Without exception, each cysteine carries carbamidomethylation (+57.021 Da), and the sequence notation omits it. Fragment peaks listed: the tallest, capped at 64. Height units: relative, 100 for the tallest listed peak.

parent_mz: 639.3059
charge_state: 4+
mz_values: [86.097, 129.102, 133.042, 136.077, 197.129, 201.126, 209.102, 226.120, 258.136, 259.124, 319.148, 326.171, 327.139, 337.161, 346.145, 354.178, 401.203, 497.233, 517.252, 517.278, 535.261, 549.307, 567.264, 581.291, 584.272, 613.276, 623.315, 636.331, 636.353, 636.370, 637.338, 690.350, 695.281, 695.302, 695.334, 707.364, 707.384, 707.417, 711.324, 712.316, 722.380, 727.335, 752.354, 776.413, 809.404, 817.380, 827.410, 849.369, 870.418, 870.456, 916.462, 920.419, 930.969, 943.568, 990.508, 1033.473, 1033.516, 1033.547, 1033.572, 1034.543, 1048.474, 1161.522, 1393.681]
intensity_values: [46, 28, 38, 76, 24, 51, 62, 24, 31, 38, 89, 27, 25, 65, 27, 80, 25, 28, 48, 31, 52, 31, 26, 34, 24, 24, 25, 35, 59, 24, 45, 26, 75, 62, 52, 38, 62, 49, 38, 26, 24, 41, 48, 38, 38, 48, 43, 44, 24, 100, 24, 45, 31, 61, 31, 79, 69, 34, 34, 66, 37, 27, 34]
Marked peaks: 870.456 (y7); 319.148 (b3-H2O); 354.178 (internal PGAQ); 136.077 (immonium Y); 1033.516 (y8); 337.161 (b3); 209.102 (b2); 707.384 (y6); 695.302 (b6); 636.353 (y5); 535.261 (b5); 201.126 (internal TV); 517.252 (y8^2); 752.354 (b14-H2O^2); 86.097 (immonium L/I); 920.419 (b9); 849.369 (b8); 809.404 (y13-NH3^2); 1048.474 (b10); 1393.681 (y11); 549.307 (y4); 690.350 (y6-NH3); 226.120 (internal QP)
First choice: HAQPTCPGAQLCTVYYASLNFR
Confidence: confident, 99%
Elemental formula: C112H168N32O33S2; Calculated mass: 2553.1893 Da; Precursor mass error: +2.0 ppm; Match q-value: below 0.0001; Source protein: Fatty acid synthase (FASN, P49327); Position in protein: 1553-1574; Organism: Homo sapiens; Observed mass: 2553.194 Da; Order not shown by the fragments: H1-A2, P4-T5, P7-G8, C12-V14, L19-R22

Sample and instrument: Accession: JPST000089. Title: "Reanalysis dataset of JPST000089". Sampled organism(s): Homo sapiens. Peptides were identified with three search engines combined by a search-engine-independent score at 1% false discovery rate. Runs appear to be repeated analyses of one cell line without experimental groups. Enzyme used for proteolysis: trypsin. Acquisition instrument: TripleTOF 5600.